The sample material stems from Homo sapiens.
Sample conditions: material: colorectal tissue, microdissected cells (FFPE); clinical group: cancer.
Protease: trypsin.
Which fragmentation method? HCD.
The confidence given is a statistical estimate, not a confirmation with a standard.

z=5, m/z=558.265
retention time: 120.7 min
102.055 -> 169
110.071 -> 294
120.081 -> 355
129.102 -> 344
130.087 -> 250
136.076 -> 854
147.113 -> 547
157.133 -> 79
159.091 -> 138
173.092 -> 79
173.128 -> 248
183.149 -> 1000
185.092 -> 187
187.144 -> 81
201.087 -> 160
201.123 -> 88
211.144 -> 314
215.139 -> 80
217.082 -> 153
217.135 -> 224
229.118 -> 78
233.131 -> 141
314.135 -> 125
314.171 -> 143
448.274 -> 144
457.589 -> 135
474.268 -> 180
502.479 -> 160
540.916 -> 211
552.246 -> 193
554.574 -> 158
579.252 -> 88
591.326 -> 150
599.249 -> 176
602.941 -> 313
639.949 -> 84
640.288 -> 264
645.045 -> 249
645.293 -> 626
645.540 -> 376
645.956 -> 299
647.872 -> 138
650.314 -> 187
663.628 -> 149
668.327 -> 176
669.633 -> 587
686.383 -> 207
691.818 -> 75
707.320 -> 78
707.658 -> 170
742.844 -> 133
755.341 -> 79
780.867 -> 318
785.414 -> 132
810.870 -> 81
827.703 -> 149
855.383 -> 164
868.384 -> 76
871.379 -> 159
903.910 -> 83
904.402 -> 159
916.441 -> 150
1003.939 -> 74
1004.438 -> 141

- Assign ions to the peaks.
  [(102.055, "E immonium"), (110.071, "H immonium"), (129.102, "y1-H2O"), (130.087, "y1-NH3"), (147.113, "y1"), (183.149, "a2"), (211.144, "b2"), (314.135, "int PSE"), (314.171, "int LAE"), (448.274, "y4"), (540.916, "y14+++"), (579.252, "y15+++"), (602.941, "y16+++"), (645.956, "y17+++"), (650.314, "b7-H2O"), (668.327, "b7"), (669.633, "y18+++"), (691.818, "y12++"), (707.320, "y19+++"), (707.658, "y19+++ iso1"), (755.341, "y21+++"), (785.414, "y7"), (810.870, "y14++"), (868.384, "y15++"), (903.910, "y16++"), (916.441, "y8"), (1003.939, "y18++"), (1004.438, "y18++ iso1")]

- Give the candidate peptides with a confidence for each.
  PLPSEGSLAEADHTAHEEMEAHTTVK (0.99)

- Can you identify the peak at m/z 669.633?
  The peak at m/z 669.633 is y18+++: the last 18 residues (AEADHTAHEEMEAHTTVK), charge 3+.

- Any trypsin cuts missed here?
  It has none.

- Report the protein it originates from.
  SAFB-like transcription modulator (SLTM, Q9NWH9), residues 211 to 236.

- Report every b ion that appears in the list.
  b2 and b7.